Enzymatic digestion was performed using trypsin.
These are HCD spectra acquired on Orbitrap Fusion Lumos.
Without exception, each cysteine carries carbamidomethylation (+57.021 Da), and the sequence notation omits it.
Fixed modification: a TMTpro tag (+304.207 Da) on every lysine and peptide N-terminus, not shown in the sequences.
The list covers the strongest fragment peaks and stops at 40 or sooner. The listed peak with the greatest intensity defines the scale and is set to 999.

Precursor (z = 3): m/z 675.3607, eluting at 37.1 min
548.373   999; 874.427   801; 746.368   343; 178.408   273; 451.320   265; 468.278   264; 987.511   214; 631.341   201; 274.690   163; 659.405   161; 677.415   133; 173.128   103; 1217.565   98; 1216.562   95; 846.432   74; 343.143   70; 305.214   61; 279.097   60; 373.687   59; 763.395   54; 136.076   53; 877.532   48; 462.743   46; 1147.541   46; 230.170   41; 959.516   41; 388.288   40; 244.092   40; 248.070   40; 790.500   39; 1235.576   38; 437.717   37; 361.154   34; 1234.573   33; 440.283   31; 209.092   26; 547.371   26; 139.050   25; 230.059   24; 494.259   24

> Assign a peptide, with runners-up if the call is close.
1. YYDQICSIEPK (very high, 99%)

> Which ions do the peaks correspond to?
451.320,y1
548.373,y2
274.690,y2^2+
677.415,y3
790.500,y4
877.532,y5
468.278,b1
631.341,b2
746.368,b3
874.427,b4
987.511,b5
1147.541,b6
1234.573,b7
659.405,y3-H2O
1216.562,b7-H2O
440.283,a1
846.432,a4
959.516,a5
230.059,int. CS-H2O
244.092,int. DQ
248.070,int. CS
279.097,int. YD
343.143,int. ICS-H2O
361.154,int. ICS
136.076,imm Y
305.214,cleaved tag
1217.565,b7-H2O isotope
1235.576,b7 isotope

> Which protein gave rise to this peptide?
Programmed cell death 6-interacting protein (PDCD6IP, Q8WUM4), residues 71 to 81.

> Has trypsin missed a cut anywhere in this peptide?
None were missed.